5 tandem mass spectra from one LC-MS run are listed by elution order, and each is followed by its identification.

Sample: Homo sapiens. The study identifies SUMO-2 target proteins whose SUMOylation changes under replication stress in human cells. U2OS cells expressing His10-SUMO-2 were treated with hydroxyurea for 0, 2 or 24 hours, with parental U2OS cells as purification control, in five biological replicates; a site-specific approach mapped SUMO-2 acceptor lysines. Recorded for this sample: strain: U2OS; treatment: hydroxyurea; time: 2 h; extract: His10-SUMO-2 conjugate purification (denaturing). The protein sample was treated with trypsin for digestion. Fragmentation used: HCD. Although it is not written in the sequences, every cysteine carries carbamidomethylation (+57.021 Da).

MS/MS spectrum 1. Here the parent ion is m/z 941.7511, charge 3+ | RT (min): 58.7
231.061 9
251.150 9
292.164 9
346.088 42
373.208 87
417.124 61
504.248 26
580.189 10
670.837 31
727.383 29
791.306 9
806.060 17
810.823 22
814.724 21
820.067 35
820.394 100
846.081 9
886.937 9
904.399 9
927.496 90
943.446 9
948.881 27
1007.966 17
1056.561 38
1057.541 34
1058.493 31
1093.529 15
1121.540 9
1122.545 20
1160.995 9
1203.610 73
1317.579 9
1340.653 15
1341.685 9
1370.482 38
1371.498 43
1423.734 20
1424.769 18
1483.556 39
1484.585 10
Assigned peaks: y3 +PEK = 373.208, y4 +M = 504.248, y8 = 927.496, y10 +FE = 1203.610, y11 +H = 1340.653, y11²⁺ = 670.837, y12²⁺ +I = 727.383, y16²⁺ = 943.446, y17²⁺ +E = 1007.966, y18²⁺ +T = 1058.493, y19²⁺ +K = 1122.545, b2 +DD = 231.061, b3 +D = 346.088, b4 +A = 417.124, b5 +Y = 580.189, b12 = 1370.482, b13 +I = 1483.556, b14²⁺ +H = 810.823, b16²⁺ +FE = 948.881, b7-H2O = 791.306, int(IH) = 251.150, int(YK) = 292.164
Match: DDDAYKTEDSDDIHFEPVVQMPEK (confidence 99%)
Formula: C121H179N29O47S | Precursor mass error: +3.0 ppm | Matched intensity: 63%

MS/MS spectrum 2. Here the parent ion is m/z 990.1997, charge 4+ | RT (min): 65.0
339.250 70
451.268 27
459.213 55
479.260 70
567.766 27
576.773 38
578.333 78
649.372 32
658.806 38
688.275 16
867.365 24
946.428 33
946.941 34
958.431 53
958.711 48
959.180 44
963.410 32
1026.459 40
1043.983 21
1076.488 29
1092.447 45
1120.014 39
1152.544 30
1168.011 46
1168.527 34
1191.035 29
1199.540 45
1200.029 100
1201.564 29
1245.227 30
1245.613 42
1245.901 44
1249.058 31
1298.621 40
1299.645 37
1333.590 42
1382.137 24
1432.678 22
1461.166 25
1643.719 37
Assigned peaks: y3 +HM(+15.99)R = 459.213, y5 +ND = 688.275, y7 +QF = 963.410, y8 +E = 1092.447, y10 +QI = 1333.590, y15²⁺ = 946.428, y16²⁺ +C = 1026.459, y19²⁺ +CSV = 1199.540, y20²⁺ +V = 1249.058, b6 = 479.260, b7 +V = 578.333, b8 +A = 649.372, b14 = 1298.621, a6 = 451.268
Match: AGPPGVVACTEGTTYVCSVCPAKFDQIEQFNDHM(+15.99)R (confidence 90%)
Formula: C168H257N47O56S4 | Precursor mass error: +2.7 ppm | Matched intensity: 37%

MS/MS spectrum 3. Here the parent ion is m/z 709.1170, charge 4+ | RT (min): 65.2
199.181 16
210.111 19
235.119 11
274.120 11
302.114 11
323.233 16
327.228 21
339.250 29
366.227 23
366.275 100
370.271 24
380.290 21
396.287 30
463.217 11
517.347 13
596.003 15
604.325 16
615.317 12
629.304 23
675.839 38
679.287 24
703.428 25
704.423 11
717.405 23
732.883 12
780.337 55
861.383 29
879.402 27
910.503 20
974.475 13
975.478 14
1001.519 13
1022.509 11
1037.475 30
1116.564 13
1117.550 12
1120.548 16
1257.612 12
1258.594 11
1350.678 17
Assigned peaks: y6 = 717.405, y8 +FH = 1001.519, y9 +D = 1116.564, y11 +PH = 1350.678, y11²⁺ = 675.839, b5 = 604.325, b9 = 1120.548, b10 +H = 1257.612, b10²⁺ = 629.304, a2 = 199.181
Match: ILTEFREACHIIPHDFHLQAMVR (confidence 90%)
Formula: C127H197N37O33S2 | Precursor mass error: +2.6 ppm | Matched intensity: 22%

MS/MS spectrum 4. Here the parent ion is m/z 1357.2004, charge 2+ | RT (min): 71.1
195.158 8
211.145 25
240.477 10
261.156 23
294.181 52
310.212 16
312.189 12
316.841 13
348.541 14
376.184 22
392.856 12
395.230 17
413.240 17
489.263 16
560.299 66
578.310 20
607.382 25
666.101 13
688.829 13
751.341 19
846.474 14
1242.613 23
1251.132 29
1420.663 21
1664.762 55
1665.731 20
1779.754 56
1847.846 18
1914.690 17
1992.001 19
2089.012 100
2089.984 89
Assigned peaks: y2 +NK = 261.156, y3 +D = 376.184, y4 +I = 489.263, y5 +A = 560.299, y17 = 1664.762, y18 +D = 1779.754, y21 +PLV = 2089.012, y25²⁺ = 1251.132, b3 +VLP = 310.212, y25-NH3²⁺ = 1242.613, b6-H2O = 607.382, int(LP) = 211.145, int(PLTT) = 413.240
Match: VLPLTTPLVDGEDESSSGASVVAIDNK (confidence 90%)
Formula: C116H193N29O45 | Precursor mass error: +5.8 ppm | Matched intensity: 54%

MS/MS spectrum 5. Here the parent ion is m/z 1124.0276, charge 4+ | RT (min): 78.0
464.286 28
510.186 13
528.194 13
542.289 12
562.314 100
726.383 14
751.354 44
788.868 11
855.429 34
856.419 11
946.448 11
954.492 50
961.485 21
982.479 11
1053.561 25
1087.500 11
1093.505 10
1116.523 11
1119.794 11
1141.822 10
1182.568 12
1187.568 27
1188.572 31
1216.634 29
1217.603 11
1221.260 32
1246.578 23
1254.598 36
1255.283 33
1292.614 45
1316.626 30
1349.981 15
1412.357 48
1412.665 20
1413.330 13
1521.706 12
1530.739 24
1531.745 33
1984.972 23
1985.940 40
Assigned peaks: y4 = 464.286, y6 +FD = 726.383, y7 +E = 855.429, y8 +V = 954.492, y9 +V = 1053.561, y10 +Y = 1216.634, y13 +GQE = 1530.739, y17 = 1984.972, y30³⁺ = 1187.568, y33³⁺ +DTV = 1292.614, y35³⁺ +TA = 1349.981, b5-H2O = 528.194, y13 M+1 = 1531.745
Match: EEGETADTVGCCSLRVEHINLHPELDGQEYVVEFDFLGK isolated at M+1 (confidence 85%)
Formula: C194H295N51O68S2 | Matched intensity: 36%